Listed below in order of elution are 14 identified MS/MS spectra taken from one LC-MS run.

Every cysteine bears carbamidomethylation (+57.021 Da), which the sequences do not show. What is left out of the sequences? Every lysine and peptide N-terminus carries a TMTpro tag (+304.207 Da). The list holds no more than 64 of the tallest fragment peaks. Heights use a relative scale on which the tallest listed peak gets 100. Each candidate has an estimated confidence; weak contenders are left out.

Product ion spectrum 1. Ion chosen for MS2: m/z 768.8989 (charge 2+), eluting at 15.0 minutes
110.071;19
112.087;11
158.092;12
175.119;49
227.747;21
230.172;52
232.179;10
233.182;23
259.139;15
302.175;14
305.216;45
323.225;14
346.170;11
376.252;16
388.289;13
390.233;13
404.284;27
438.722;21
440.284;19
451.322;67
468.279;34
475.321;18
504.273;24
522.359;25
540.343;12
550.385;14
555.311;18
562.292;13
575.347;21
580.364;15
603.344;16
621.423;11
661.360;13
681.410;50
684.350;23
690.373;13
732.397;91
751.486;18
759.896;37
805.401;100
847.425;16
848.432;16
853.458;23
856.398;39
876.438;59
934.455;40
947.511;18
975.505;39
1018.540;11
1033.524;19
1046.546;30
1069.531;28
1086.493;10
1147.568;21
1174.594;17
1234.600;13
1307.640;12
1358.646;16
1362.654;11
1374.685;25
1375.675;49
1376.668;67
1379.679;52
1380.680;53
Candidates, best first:
* YSEGDTEK (highly likely, 90%)
Monoisotopic mass: 1535.7964 Da; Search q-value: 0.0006; From protein: Transcription termination factor 1 (TTF1, Q15361); Residues: 620-627; Measured neutral mass: 1535.783 Da
Fragment annotation: 451.322 -> y1; 580.364 -> y2; 681.410 -> y3; 853.458 -> y5; 1069.531 -> y7; 468.279 -> b1; 555.311 -> b2; 684.350 -> b3; 856.398 -> b5; 1086.493 -> b7; 440.284 -> a1; 759.896 -> parent-H2O^2; 305.216 -> tag ion

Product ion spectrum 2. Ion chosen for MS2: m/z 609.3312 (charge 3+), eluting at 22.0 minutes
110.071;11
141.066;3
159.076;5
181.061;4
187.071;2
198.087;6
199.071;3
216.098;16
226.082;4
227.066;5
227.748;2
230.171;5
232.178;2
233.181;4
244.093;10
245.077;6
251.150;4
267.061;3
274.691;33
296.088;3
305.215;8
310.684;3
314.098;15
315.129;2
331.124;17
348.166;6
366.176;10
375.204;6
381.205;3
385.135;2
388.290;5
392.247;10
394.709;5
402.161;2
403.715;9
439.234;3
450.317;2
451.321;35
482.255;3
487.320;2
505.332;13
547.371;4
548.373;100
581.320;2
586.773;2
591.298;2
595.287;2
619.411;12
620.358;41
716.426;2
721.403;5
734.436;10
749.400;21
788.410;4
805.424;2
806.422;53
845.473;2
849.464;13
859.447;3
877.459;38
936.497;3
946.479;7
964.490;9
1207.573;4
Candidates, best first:
* SLDEGASQDAPK (almost certain, 99%)
Monoisotopic mass: 1824.9715 Da; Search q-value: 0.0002; From protein: RNA exonuclease 1 homolog (REXO1, Q8N1G1); Residues: 499-510; Measured neutral mass: 1824.972 Da
Fragment annotation: 451.321 -> y1; 548.373 -> y2; 274.691 -> y2^2; 619.411 -> y3; 734.436 -> y4; 392.247 -> b1; 505.332 -> b2; 620.358 -> b3; 749.400 -> b4; 806.422 -> b5; 877.459 -> b6; 964.490 -> b7; 1207.573 -> b9; 716.426 -> y4-H2O; 845.473 -> y5-NH3; 487.320 -> b2-H2O; 788.410 -> b5-H2O; 859.447 -> b6-H2O; 946.479 -> b7-H2O; 721.403 -> a4; 849.464 -> a6; 936.497 -> a7; 141.066 -> int(AS-H2O); 159.076 -> int(AS); 187.071 -> int(EG); 198.087 -> int(SQ-H2O); 216.098 -> int(SQ); 227.066 -> int(DE-H2O); 244.093 -> int(QD); 245.077 -> int(DE); 315.129 -> int(QDA); 331.124 -> int(SQD); 402.161 -> int(ASQD); 305.215 -> tag ion

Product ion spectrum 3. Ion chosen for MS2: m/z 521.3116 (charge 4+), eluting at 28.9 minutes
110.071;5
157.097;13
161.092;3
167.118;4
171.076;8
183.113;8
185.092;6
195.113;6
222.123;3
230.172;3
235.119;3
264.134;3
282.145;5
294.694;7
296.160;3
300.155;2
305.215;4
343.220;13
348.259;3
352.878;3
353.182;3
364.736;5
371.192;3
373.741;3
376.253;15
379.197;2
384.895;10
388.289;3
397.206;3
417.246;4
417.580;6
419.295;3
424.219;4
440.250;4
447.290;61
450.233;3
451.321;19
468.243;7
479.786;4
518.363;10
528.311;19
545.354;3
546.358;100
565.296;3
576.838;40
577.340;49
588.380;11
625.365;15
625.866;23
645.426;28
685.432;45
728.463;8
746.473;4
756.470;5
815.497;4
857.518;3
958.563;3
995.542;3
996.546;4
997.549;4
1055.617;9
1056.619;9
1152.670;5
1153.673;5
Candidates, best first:
* AAVVTSPPPTTAPHK (almost certain, 99%)
Monoisotopic mass: 2081.2130 Da; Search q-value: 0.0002; From protein: Alpha-adducin (ADD1, P35611); Residues: 7-21; Measured neutral mass: 2081.217 Da
Fragment annotation: 451.321 -> y1; 588.380 -> y2; 294.694 -> y2^2; 685.432 -> y3; 343.220 -> y3^2; 756.470 -> y4; 857.518 -> y5; 958.563 -> y6; 479.786 -> y6^2; 1055.617 -> y7; 528.311 -> y7^2; 1152.670 -> y8; 576.838 -> y8^2; 384.895 -> y8^3; 625.365 -> y9^2; 417.246 -> y9^3; 376.253 -> b1; 447.290 -> b2; 546.358 -> b3; 645.426 -> b4; 746.473 -> b5; 728.463 -> b5-H2O; 815.497 -> b6-H2O; 348.259 -> a1; 419.295 -> a2; 518.363 -> a3; 157.097 -> int(SP-CO); 167.118 -> int(PP-CO); 185.092 -> int(SP); 195.113 -> int(PP); 235.119 -> int(PH); 264.134 -> int(SPP-H2O); 282.145 -> int(SPP); 296.160 -> int(PPT); 300.155 -> int(PTT); 371.192 -> int(PTTA); 379.197 -> int(SPPP); 397.206 -> int(PPTT); 468.243 -> int(PPTTA); 565.296 -> int(PPPTTA); 110.071 -> H immonium; 305.215 -> tag ion; 417.580 -> y9^3 13C; 577.340 -> y8^2 13C; 625.866 -> y9^2 13C; 1056.619 -> y7 13C; 1153.673 -> y8 13C

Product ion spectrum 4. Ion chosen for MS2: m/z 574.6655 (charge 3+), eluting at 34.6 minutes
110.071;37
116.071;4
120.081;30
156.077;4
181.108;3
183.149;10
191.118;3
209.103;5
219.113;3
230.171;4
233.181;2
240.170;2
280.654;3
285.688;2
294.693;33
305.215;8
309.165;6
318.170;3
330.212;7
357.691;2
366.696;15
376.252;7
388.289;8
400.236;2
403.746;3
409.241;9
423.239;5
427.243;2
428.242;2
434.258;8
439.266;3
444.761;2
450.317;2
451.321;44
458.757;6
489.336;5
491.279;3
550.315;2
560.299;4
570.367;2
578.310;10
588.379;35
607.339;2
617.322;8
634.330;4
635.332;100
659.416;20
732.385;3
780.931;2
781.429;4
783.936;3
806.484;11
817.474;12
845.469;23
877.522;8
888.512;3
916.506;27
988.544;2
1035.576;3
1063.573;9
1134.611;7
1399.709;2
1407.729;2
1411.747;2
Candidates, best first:
* EGSGPIAFAHK (almost certain, 99%)
Monoisotopic mass: 1720.9757 Da; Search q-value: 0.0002; From protein: Dual specificity protein phosphatase 12 (DUSP12, Q9UNI6); Residues: 239-249; Measured neutral mass: 1720.975 Da
Fragment annotation: 451.321 -> y1; 588.379 -> y2; 294.693 -> y2^2; 659.416 -> y3; 330.212 -> y3^2; 806.484 -> y4; 403.746 -> y4^2; 877.522 -> y5; 439.266 -> y5^2; 434.258 -> b1; 491.279 -> b2; 578.310 -> b3; 635.332 -> b4; 732.385 -> b5; 845.469 -> b6; 916.506 -> b7; 1063.573 -> b8; 1134.611 -> b9; 570.367 -> y2-H2O; 560.299 -> b3-H2O; 617.322 -> b4-H2O; 550.315 -> a3; 607.339 -> a4; 817.474 -> a6; 888.512 -> a7; 1035.576 -> a8; 181.108 -> int(AH-CO); 191.118 -> int(AF-CO); 209.103 -> int(AH); 219.113 -> int(AF); 110.071 -> H immonium; 120.081 -> F immonium; 305.215 -> tag ion

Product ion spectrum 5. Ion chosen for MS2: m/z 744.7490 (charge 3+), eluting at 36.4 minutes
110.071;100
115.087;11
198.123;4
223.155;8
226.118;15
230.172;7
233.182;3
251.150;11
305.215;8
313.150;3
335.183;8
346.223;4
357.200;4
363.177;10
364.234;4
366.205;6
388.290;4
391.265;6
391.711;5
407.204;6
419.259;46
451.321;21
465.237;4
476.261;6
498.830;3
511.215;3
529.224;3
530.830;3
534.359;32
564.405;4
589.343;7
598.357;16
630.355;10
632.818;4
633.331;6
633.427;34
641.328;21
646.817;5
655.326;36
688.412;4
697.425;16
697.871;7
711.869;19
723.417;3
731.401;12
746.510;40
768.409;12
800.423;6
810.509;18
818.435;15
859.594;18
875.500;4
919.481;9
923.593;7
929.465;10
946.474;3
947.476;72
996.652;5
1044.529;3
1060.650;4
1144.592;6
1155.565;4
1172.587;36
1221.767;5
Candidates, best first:
* NPNTSEPQHLLVM(+15.99)K (almost certain, 99%)
Monoisotopic mass: 2231.2229 Da; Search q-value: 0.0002; From protein: Sodium/potassium-transporting ATPase subunit alpha-1 (ATP1A1, P05023); Residues: 495-508; Measured neutral mass: 2231.225 Da
Fragment annotation: 451.321 -> y1; 598.357 -> y2; 697.425 -> y3; 810.509 -> y4; 923.593 -> y5; 1060.650 -> y6; 530.830 -> y6^2; 419.259 -> b1; 630.355 -> b3; 731.401 -> b4; 818.435 -> b5; 947.476 -> b6; 1044.529 -> b7; 1172.587 -> b8; 655.326 -> b9^2; 711.869 -> b10^2; 768.409 -> b11^2; 534.359 -> y2-CH4SO; 633.427 -> y3-CH4SO; 746.510 -> y4-CH4SO; 859.594 -> y5-CH4SO; 996.652 -> y6-CH4SO; 498.830 -> y6-CH4SO^2; 1221.767 -> y8-CH4SO; 800.423 -> b5-H2O; 929.465 -> b6-H2O; 1155.565 -> b8-NH3; 646.817 -> b9-NH3^2; 391.265 -> a1; 919.481 -> a6; 1144.592 -> a8; 723.417 -> parent-CH4SO^3; 198.123 -> int(PQ-CO); 223.155 -> int(HL-CO); 226.118 -> int(PQ); 251.150 -> int(HL); 313.150 -> int(PNT); 363.177 -> int(PQH); 364.234 -> int(HLL); 476.261 -> int(PQHL); 529.224 -> int(PNTSE); 589.343 -> int(PQHLL); 688.412 -> int(PQHLLV); 110.071 -> H immonium; 305.215 -> tag ion

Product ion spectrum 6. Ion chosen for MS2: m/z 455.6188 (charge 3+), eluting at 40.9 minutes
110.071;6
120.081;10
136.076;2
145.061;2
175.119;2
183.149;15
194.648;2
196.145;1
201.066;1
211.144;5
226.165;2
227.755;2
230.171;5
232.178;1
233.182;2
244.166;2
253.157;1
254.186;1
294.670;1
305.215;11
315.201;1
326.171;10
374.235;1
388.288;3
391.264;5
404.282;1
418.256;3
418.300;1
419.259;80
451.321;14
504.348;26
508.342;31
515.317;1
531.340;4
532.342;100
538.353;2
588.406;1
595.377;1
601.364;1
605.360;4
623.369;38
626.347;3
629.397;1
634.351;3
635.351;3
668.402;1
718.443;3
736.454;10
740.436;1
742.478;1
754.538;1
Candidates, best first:
* NLPLDGK (almost certain, 99%)
Monoisotopic mass: 1363.8320 Da; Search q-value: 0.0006; From protein: Poly(A) RNA polymerase GLD2 (TENT2, Q6PIY7); Residues: 83-89; Measured neutral mass: 1363.835 Da
Fragment annotation: 451.321 -> y1; 226.165 -> y1^2; 508.342 -> y2; 623.369 -> y3; 736.454 -> y4; 419.259 -> b1; 532.342 -> b2; 629.397 -> b3; 742.478 -> b4; 605.360 -> y3-H2O; 718.443 -> y4-H2O; 515.317 -> b2-NH3; 391.264 -> a1; 504.348 -> a2; 183.149 -> int(LP-CO); 211.144 -> int(LP); 326.171 -> int(PLD); 305.215 -> tag ion

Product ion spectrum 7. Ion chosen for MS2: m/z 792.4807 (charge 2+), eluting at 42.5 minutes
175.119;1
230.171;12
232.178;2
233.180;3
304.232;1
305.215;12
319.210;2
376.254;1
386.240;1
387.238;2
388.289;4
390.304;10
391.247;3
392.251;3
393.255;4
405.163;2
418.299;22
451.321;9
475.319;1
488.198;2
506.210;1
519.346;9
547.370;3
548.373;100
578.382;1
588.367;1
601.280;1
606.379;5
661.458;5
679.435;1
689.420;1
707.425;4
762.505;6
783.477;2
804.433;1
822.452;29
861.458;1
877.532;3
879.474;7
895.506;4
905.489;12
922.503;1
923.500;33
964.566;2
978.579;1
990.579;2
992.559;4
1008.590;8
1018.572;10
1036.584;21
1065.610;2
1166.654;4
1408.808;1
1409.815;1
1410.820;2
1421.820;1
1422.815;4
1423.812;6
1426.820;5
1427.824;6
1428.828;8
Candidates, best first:
* LTSTDTIPK (almost certain, 99%)
Monoisotopic mass: 1582.9427 Da; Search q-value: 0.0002; From protein: Protein 4.1 (EPB41, P11171); Residues: 489-497; Measured neutral mass: 1582.947 Da
Fragment annotation: 451.321 -> y1; 548.373 -> y2; 661.458 -> y3; 762.505 -> y4; 877.532 -> y5; 978.579 -> y6; 1065.610 -> y7; 1166.654 -> y8; 418.299 -> b1; 519.346 -> b2; 606.379 -> b3; 707.425 -> b4; 822.452 -> b5; 923.500 -> b6; 1036.584 -> b7; 588.367 -> b3-H2O; 689.420 -> b4-H2O; 905.489 -> b6-H2O; 1018.572 -> b7-H2O; 390.304 -> a1; 578.382 -> a3; 679.435 -> a4; 895.506 -> a6; 1008.590 -> a7; 783.477 -> parent-H2O^2; 405.163 -> int(TSTD); 305.215 -> tag ion

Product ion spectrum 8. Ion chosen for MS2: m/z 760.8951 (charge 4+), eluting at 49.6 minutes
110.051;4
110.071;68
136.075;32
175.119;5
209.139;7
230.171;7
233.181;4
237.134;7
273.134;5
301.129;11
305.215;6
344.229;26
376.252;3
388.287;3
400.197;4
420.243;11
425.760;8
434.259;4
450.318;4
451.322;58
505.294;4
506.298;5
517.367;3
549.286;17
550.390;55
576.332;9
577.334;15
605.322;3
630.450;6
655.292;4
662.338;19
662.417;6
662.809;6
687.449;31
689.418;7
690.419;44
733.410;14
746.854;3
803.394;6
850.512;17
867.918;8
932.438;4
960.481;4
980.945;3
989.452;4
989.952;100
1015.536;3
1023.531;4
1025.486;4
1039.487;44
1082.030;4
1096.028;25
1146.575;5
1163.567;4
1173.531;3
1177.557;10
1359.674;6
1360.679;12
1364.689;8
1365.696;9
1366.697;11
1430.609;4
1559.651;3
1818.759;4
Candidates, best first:
* DEPCSSTSRPALEEDVIYHVK (almost certain, 99%)
Monoisotopic mass: 3039.5468 Da; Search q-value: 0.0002; From protein: E3 ubiquitin-protein ligase UHRF1 (UHRF1, Q96T88); Residues: 167-187; Measured neutral mass: 3039.551 Da
Fragment annotation: 451.322 -> y1; 550.390 -> y2; 687.449 -> y3; 344.229 -> y3^2; 850.512 -> y4; 425.760 -> y4^2; 420.243 -> b1; 549.286 -> b2; 662.809 -> b9^2; 746.854 -> b11^2; 803.394 -> b12^2; 867.918 -> b13^2; 932.438 -> b14^2; 989.952 -> b15^2; 1039.487 -> b16^2; 1096.028 -> b17^2; 1177.557 -> b18^2; 980.945 -> b15-H2O^2; 209.139 -> int(HV-CO); 237.134 -> int(HV); 273.134 -> int(YH-CO); 301.129 -> int(YH); 400.197 -> int(YHV); 655.292 -> int(PALEED); 110.071 -> H immonium; 136.075 -> Y immonium; 305.215 -> tag ion

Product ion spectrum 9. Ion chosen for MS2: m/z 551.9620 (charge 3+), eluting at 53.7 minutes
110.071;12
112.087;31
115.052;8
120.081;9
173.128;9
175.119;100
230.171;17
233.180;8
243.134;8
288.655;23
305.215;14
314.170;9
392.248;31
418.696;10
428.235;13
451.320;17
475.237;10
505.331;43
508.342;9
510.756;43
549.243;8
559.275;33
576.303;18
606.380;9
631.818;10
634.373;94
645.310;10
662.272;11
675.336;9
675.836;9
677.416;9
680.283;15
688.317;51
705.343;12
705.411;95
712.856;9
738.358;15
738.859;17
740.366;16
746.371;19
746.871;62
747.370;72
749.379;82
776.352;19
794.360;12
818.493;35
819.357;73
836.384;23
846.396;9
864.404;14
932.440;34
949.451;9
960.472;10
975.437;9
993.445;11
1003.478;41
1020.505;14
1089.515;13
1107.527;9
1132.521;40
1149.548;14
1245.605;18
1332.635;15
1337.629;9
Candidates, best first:
* SIEALMEMNRR (almost certain, 99%)
Monoisotopic mass: 1652.8663 Da; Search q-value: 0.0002; From protein: Disks large homolog 3 (DLG3, Q92796); Residues: 747-757; Measured neutral mass: 1652.864 Da
Fragment annotation: 175.119 -> y1; 576.303 -> y4; 288.655 -> y4^2; 705.343 -> y5; 836.384 -> y6; 418.696 -> y6^2; 475.237 -> y7^2; 1020.505 -> y8; 510.756 -> y8^2; 1149.548 -> y9; 631.818 -> y10^2; 392.248 -> b1; 505.331 -> b2; 634.373 -> b3; 705.411 -> b4; 818.493 -> b5; 428.235 -> y3-NH3; 559.275 -> y4-NH3; 688.317 -> y5-NH3; 819.357 -> y6-NH3; 932.440 -> y7-NH3; 1003.478 -> y8-NH3; 1132.521 -> y9-NH3; 1245.605 -> y10-NH3; 606.380 -> a3; 677.416 -> a4; 243.134 -> int(IE); 314.170 -> int(IEA); 112.087 -> R-NH3 immonium; 305.215 -> tag ion

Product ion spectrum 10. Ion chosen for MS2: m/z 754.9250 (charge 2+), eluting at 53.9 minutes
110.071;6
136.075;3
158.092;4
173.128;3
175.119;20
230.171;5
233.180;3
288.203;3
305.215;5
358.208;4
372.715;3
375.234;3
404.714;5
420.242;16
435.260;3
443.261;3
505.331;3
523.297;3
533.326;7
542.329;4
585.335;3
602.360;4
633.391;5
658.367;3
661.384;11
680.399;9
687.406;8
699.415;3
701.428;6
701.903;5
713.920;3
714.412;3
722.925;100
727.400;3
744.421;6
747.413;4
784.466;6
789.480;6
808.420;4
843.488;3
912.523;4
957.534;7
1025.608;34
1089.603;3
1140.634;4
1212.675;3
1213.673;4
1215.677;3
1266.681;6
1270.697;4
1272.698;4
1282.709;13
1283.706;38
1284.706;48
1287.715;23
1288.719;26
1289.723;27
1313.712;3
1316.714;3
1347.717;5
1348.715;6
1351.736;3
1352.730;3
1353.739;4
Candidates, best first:
* DLQM(+15.99)VNISLR (almost certain, 99%)
Monoisotopic mass: 1507.8353 Da; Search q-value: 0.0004; From protein: Prohibitin-2 (PHB2, Q99623); Residues: 98-107; Measured neutral mass: 1507.835 Da
Fragment annotation: 175.119 -> y1; 288.203 -> y2; 375.234 -> y3; 602.360 -> y5; 701.428 -> y6; 1089.603 -> y9; 420.242 -> b1; 533.326 -> b2; 661.384 -> b3; 808.420 -> b4; 158.092 -> y1-NH3; 358.208 -> y3-NH3; 585.335 -> y5-NH3; 784.466 -> y7-CH4SO; 912.523 -> y8-CH4SO; 1025.608 -> y9-CH4SO; 744.421 -> b4-CH4SO; 843.488 -> b5-CH4SO; 957.534 -> b6-CH4SO; 1316.714 -> b9-H2O; 505.331 -> a2; 633.391 -> a3; 722.925 -> parent-CH4SO^2; 305.215 -> tag ion

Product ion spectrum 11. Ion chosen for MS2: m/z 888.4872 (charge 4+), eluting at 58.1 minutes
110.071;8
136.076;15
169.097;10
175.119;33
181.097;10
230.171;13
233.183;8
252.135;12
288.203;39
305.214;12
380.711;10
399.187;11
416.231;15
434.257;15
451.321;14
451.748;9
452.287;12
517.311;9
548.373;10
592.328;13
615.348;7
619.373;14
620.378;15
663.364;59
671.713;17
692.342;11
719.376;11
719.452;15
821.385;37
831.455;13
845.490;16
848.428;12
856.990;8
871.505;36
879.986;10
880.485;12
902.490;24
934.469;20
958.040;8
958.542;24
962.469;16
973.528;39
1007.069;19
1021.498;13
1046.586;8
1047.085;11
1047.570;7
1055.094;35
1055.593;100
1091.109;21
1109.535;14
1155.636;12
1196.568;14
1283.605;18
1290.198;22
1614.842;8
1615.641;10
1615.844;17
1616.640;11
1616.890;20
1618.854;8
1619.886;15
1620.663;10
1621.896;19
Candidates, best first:
* ESAAPAAAPTAEAPPPSVVTRPEPQALPSPAIR (highly likely, 90%)
Monoisotopic mass: 3549.9116 Da; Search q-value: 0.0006; From protein: Probable ATP-dependent RNA helicase DDX17 (DDX17, Q92841); Residues: 36-68; Measured neutral mass: 3549.920 Da
Fragment annotation: 175.119 -> y1; 288.203 -> y2; 958.040 -> y18^2; 1055.094 -> y20^2; 434.257 -> b1; 592.328 -> b3; 663.364 -> b4; 831.455 -> b6; 902.490 -> b7; 973.528 -> b8; 856.990 -> y16-H2O^2; 1046.586 -> y20-NH3^2; 399.187 -> int(PTAE); 305.214 -> tag ion; 1047.085 -> y20-NH3^2 13C

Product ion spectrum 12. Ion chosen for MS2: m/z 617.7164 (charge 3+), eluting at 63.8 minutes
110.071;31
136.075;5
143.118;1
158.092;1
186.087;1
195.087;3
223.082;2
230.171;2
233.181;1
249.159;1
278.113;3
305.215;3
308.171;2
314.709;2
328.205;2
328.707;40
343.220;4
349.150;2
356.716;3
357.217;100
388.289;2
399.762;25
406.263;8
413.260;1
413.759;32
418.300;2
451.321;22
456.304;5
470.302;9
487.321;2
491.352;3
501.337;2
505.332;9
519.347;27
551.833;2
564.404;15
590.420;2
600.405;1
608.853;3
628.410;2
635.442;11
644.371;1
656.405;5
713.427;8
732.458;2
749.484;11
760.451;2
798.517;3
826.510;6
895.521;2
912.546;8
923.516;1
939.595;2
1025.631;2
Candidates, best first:
* TIHGLIYNALK (almost certain, 99%)
Monoisotopic mass: 1850.1275 Da; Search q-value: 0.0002; Measured neutral mass: 1850.127 Da
Fragment annotation: 451.321 -> y1; 564.404 -> y2; 635.442 -> y3; 749.484 -> y4; 912.546 -> y5; 1025.631 -> y6; 406.263 -> b1; 519.347 -> b2; 656.405 -> b3; 328.707 -> b3^2; 713.427 -> b4; 357.217 -> b4^2; 826.510 -> b5; 413.759 -> b5^2; 939.595 -> b6; 470.302 -> b6^2; 551.833 -> b7^2; 608.853 -> b8^2; 644.371 -> b9^2; 732.458 -> y4-NH3; 895.521 -> y5-NH3; 501.337 -> b2-H2O; 491.352 -> a2; 628.410 -> a3; 798.517 -> a5; 158.092 -> int(NA-CO); 186.087 -> int(NA); 195.087 -> int(HG); 278.113 -> int(YN); 308.171 -> int(IHG); 349.150 -> int(YNA); 110.071 -> H immonium; 136.075 -> Y immonium; 305.215 -> tag ion

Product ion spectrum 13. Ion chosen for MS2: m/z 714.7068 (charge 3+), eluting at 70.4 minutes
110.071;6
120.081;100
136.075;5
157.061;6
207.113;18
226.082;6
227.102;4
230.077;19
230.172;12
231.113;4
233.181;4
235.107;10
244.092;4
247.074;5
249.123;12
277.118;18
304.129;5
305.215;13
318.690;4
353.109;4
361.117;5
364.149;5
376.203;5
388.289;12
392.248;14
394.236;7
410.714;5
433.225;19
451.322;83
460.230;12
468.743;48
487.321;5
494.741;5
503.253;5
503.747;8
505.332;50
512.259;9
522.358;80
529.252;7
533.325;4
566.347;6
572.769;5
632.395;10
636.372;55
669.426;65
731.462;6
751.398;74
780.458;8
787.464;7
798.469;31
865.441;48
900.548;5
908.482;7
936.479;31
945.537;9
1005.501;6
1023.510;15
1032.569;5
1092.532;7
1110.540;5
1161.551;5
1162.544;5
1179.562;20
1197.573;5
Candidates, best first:
* SLMDNASSSFEFAK (almost certain, 99%)
Monoisotopic mass: 2141.0960 Da; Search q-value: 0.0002; From protein: Intraflagellar transport protein 56 (IFT56, A0AVF1); Residues: 244-257; Measured neutral mass: 2141.099 Da
Fragment annotation: 451.322 -> y1; 522.358 -> y2; 669.426 -> y3; 798.469 -> y4; 945.537 -> y5; 1032.569 -> y6; 392.248 -> b1; 505.332 -> b2; 636.372 -> b3; 751.398 -> b4; 865.441 -> b5; 936.479 -> b6; 1023.510 -> b7; 1110.540 -> b8; 1197.573 -> b9; 780.458 -> y4-H2O; 487.321 -> b2-H2O; 1005.501 -> b7-H2O; 1092.532 -> b8-H2O; 1179.562 -> b9-H2O; 908.482 -> a6; 207.113 -> int(SF-CO); 230.077 -> int(DN); 235.107 -> int(SF); 247.074 -> int(MD); 249.123 -> int(FE-CO); 277.118 -> int(FE); 361.117 -> int(MDN); 364.149 -> int(SFE); 120.081 -> F immonium; 305.215 -> tag ion

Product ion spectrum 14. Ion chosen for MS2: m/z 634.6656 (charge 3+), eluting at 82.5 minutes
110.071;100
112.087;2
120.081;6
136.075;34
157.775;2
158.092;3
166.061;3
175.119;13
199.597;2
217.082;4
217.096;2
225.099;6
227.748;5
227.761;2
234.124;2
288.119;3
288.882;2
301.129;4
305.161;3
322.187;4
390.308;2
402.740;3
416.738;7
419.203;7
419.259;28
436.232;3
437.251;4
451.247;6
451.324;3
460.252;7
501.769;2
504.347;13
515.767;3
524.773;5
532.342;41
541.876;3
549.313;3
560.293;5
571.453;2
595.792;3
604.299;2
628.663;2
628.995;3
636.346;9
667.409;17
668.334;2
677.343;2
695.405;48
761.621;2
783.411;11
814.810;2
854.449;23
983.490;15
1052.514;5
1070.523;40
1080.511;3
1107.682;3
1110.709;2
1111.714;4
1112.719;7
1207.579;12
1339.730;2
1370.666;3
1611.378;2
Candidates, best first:
* NLYHSEAFSINFR (almost certain, 99%)
Monoisotopic mass: 1900.9756 Da; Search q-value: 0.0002; From protein: Alpha-1-antiproteinase (SERPINA1, P34955); Residues: 158-170; Measured neutral mass: 1900.975 Da
Fragment annotation: 175.119 -> y1; 322.187 -> y2; 436.232 -> y3; 549.313 -> y4; 636.346 -> y5; 783.411 -> y6; 854.449 -> y7; 983.490 -> y8; 1070.523 -> y9; 1207.579 -> y10; 604.299 -> y10^2; 1370.666 -> y11; 419.259 -> b1; 532.342 -> b2; 695.405 -> b3; 416.738 -> b4^2; 460.252 -> b5^2; 524.773 -> b6^2; 560.293 -> b7^2; 677.343 -> b9^2; 158.092 -> y1-NH3; 305.161 -> y2-NH3; 419.203 -> y3-NH3; 1052.514 -> y9-H2O; 595.792 -> y10-NH3^2; 451.247 -> b5-H2O^2; 515.767 -> b6-H2O^2; 668.334 -> b9-H2O^2; 504.347 -> a2; 667.409 -> a3; 628.663 -> parent-H2O^3; 628.995 -> parent-NH3^3; 217.082 -> int(SE); 225.099 -> int(HS); 288.119 -> int(SEA); 301.129 -> int(YH); 110.071 -> H immonium; 112.087 -> R-NH3 immonium; 120.081 -> F immonium; 136.075 -> Y immonium

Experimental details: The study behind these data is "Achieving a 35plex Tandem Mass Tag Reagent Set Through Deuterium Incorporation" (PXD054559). Species: Homo sapiens. The proteins underwent trypsin digestion. Spectra were acquired by HCD fragmentation.